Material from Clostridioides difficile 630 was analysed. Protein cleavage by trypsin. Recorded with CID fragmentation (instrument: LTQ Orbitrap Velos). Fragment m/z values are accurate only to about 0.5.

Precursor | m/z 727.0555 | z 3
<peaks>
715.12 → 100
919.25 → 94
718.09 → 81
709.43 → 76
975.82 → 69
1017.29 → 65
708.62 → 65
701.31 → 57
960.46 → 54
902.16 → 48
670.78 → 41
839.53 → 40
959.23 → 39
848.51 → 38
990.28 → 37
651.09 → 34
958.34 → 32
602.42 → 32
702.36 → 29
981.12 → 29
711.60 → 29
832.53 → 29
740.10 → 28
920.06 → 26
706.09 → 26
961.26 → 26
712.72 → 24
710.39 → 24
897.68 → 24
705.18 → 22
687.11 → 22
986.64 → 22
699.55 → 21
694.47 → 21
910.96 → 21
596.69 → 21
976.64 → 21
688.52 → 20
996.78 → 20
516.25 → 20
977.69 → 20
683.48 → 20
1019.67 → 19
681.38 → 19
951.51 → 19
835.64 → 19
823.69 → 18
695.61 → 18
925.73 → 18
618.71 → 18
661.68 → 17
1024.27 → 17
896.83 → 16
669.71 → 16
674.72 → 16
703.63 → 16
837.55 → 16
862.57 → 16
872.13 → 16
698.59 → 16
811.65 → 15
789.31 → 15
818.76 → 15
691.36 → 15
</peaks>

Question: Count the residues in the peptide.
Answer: It contains 19 residues.

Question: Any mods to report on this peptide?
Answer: Nope.

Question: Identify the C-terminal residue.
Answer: Lysine (K).

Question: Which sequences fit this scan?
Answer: LSSVEPILFTDEFVNEVLK
How sure: confident, 99%
Not ruled out: none

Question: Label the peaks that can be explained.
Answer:
- b5, 516.25
- y5, 602.42
- y11^2, 670.78
- y6, 701.31
- y6 isotope, 702.36
- b13^2, 740.10
- y14^2, 832.53
- b8, 839.53
- y7, 848.51
- b16-18^2, 902.16
- b16^2, 910.96
- b17^2, 960.46
- b9, 986.64
- y17^2, 990.28
- b18^2, 1017.29

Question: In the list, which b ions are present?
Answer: b5, b8, b9, b13, b16, b17 and b18.